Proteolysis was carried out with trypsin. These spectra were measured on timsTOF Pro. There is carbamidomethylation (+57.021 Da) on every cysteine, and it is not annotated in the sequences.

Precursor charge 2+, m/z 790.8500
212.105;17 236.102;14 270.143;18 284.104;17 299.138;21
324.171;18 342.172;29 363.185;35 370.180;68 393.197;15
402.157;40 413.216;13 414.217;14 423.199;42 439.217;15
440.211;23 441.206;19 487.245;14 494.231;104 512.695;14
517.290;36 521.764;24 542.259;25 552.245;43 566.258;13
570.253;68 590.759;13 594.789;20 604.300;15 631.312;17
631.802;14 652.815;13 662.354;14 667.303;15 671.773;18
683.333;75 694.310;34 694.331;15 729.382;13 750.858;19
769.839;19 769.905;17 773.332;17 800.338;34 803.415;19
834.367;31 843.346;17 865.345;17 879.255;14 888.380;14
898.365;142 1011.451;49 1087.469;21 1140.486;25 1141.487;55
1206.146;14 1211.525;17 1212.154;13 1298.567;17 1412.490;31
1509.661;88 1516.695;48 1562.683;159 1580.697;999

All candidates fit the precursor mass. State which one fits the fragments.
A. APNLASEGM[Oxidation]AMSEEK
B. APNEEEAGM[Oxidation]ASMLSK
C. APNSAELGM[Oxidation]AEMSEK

The answer is C, APNSAELGM[Oxidation]AEMSEK.

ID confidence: confident
Annotated peaks: 299.138 = internal-PNS | 363.185 = y3 | 413.216 = a5 | 423.199 = b5-H2O | 441.206 = b5 | 494.231 = y4 | 542.259 = a6 | 552.245 = b6-H2O | 570.253 = b6 | 683.333 = b7 | 694.310 = y6 | 834.367 = y8-CH4SO | 898.365 = y8 | 1011.451 = y9 | 1087.469 = b11 | 1140.486 = y10 | 1211.525 = y11 | 1298.567 = y12 | 1509.661 = y14 | 1580.697 = prec